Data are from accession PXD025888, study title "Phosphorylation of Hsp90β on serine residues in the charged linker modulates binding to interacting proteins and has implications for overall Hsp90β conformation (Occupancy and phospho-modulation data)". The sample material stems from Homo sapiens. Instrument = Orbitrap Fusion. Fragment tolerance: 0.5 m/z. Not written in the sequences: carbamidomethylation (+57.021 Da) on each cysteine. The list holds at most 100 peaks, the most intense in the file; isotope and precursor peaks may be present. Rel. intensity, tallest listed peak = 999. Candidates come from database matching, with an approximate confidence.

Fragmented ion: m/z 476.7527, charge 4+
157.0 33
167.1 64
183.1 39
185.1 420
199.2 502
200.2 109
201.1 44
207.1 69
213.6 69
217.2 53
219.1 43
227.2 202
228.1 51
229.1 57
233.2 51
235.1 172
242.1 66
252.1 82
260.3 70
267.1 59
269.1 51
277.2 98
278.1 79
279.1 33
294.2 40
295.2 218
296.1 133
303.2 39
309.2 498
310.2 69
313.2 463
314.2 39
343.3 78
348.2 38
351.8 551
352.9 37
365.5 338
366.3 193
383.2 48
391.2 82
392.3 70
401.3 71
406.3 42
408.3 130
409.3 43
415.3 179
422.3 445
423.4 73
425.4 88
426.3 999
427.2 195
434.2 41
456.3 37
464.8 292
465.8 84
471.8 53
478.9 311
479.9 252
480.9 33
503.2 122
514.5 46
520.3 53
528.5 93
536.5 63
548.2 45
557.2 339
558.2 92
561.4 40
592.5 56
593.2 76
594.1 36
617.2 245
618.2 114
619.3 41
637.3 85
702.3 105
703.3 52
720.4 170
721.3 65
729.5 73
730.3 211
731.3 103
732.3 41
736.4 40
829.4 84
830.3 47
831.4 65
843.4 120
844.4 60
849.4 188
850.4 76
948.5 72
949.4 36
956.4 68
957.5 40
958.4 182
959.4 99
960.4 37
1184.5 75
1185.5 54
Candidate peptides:
1) LLPHMHNIVEYMLQR(+10) (0.99)
Matched intensity: 48%
Backbone bonds with an ion: 10 of 14
From protein: Transportin-1 (TNPO1, Q92973)
Taxon: Homo sapiens
Order not shown by the fragments: P3-H6
Identified fragments:
  185.1 y1
  313.2 y2
  426.3 y3
  557.2 y4
  720.4 y5
  849.4 y6
  425.4 y6²⁺
  948.5 y7
  227.2 b2
  729.5 b6
  365.5 b6²⁺
  843.4 b7
  422.3 b7²⁺
  478.9 b8²⁺
  528.5 b9²⁺
  1184.5 b10
  167.1 y1-H2O
  295.2 y2-H2O
  408.3 y3-H2O
  702.3 y5-H2O
  831.4 y6-H2O
  199.2 a2
  427.2 y3 13C
  558.2 y4 13C
  721.3 y5 13C
  844.4 b7 13C
  850.4 y6 13C
  949.4 y7 13C
  1185.5 b10 13C